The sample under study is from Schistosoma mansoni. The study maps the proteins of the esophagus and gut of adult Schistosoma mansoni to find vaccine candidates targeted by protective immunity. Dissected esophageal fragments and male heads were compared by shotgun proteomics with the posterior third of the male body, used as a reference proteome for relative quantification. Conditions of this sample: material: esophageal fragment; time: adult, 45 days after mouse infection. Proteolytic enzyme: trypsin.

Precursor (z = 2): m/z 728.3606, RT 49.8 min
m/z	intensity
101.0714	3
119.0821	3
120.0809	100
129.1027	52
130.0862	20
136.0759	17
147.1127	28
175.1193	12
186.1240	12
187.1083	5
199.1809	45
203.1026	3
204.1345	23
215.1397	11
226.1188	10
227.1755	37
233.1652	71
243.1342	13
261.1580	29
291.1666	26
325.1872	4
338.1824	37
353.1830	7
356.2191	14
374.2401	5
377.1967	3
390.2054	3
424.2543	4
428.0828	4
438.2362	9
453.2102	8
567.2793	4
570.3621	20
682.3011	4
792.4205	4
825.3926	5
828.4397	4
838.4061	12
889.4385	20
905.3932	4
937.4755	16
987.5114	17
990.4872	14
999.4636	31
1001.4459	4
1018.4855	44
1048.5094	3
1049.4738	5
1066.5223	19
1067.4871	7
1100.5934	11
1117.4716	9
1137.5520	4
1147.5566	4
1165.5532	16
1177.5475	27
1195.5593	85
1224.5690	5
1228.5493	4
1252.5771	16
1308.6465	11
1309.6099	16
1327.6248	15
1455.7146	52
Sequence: FLEEVRDEFSGK
ID confidence: near certain
Molecular formula: C65H98N16O22; Cleavages seen: 11 of 11; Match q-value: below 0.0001; Protein match: 26S proteasome non-ATPase regulatory subunit 13 (C4QP66); Residues: 106-117; Organism: Schistosoma mansoni; Residues the ladder does not order: none
Ion assignments:
mz,ion
120.0809,F immonium
129.1027,y1-H2O
130.0862,y1-NH3
147.1127,y1
186.1240,y2-H2O
187.1083,y2-NH3
204.1345,y2
215.1397,int. LE-CO
233.1652,a2
243.1342,int. LE
261.1580,b2
291.1666,y3
390.2054,b3
438.2362,y4
567.2793,y5
682.3011,y6
838.4061,y7
889.4385,b7
937.4755,y8
990.4872,a8
1018.4855,b8
1048.5094,y9-H2O
1066.5223,y9
1137.5520,a9
1147.5566,b9-H2O
1165.5532,b9
1177.5475,y10-H2O
1195.5593,y10
1252.5771,b10
1308.6465,y11
1309.6099,b11
1455.7146,prec